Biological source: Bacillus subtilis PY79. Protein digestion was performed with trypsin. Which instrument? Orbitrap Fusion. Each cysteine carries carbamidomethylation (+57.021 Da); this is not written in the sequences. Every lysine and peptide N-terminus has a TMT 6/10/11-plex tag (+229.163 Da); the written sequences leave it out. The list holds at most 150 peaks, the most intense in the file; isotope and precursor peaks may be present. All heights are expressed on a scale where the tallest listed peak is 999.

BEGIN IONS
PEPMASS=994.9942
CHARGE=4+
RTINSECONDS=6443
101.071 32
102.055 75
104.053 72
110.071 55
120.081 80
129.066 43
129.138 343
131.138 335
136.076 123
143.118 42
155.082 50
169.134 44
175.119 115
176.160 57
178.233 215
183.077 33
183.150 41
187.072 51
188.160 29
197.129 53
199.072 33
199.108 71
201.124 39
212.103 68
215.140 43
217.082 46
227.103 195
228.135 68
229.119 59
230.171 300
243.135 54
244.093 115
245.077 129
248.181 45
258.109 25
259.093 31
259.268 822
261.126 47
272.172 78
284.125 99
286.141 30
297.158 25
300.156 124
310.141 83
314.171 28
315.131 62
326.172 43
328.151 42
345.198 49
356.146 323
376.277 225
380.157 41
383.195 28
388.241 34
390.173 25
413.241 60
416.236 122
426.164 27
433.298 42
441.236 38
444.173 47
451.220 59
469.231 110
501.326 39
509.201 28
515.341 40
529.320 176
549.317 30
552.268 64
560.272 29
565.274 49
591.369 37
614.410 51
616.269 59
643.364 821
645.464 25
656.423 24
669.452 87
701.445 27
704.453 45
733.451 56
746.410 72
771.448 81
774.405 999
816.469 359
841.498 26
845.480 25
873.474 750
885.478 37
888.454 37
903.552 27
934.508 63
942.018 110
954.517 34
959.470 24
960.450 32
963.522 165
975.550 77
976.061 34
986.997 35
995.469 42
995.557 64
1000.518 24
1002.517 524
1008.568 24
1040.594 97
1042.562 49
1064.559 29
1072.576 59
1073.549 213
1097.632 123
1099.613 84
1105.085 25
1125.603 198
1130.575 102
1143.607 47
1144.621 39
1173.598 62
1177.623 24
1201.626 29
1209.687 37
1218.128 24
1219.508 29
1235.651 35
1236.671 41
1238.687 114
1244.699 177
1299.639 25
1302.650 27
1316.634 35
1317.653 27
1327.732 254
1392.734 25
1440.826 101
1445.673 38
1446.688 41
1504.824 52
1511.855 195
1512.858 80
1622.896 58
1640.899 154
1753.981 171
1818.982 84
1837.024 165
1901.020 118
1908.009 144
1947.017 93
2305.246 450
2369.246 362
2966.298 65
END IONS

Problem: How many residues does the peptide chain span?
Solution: Its length is 31 residues.

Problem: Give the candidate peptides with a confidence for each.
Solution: DAINMVEAGADEVPEEIM(ox)LEAIM(ox)FGHEEIKR
Chance of being right: 90%

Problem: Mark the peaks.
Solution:
m/z 774.405: b_5
m/z 643.364: b_4
m/z 873.474: b_6
m/z 1002.517: b_7
m/z 2369.246: y_18-CH4SO
m/z 129.138: reporter
m/z 131.138: reporter
m/z 356.146: internal PEE
m/z 230.171: intact tag
m/z 1327.732: y_9-CH4SO
m/z 1073.549: b_8
m/z 1511.855: y_11-CH4SO
m/z 1244.699: y_8
m/z 529.320: b_3
m/z 1753.981: y_13-CH4SO
m/z 1640.899: y_12-CH4SO
m/z 300.156: internal VEA
m/z 1097.632: y_7
m/z 416.236: b_2
m/z 1901.020: y_14-CH4SO
m/z 244.093: internal GAD
m/z 175.119: y_1
m/z 469.231: internal PEEI
m/z 1130.575: b_9
m/z 1440.826: y_10-CH4SO
m/z 1947.017: y_14-H2O
m/z 120.081: Imm-F
m/z 1512.858: y_11-CH4SO iso1
m/z 102.055: Imm-E
m/z 104.053: Imm-M
m/z 746.410: a_5
m/z 315.131: internal AGAD
m/z 616.269: internal PEEIM(ox)
m/z 110.071: Imm-H
m/z 1504.824: y_10
m/z 345.198: b_1
m/z 326.172: internal EVP
m/z 1446.688: b_12 iso1
m/z 501.326: a_3
m/z 1445.673: b_12
m/z 1316.634: b_11
m/z 388.241: a_2
m/z 549.317: y_7^2
m/z 314.171: internal LEA
m/z 903.552: y_5
m/z 645.464: y_3
m/z 390.173: internal EIM(ox)
m/z 845.480: a_6
m/z 258.109: internal EAG

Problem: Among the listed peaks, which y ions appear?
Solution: y1, y3, y5, y7, y8 and y10.

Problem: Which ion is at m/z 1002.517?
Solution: The ion b_7 gives the peak at m/z 1002.517; it corresponds to the first 7 residues (DAINMVE), charge 1+.

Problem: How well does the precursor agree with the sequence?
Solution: From the calculated m/z, 994.9991, an error of -4.9 ppm follows.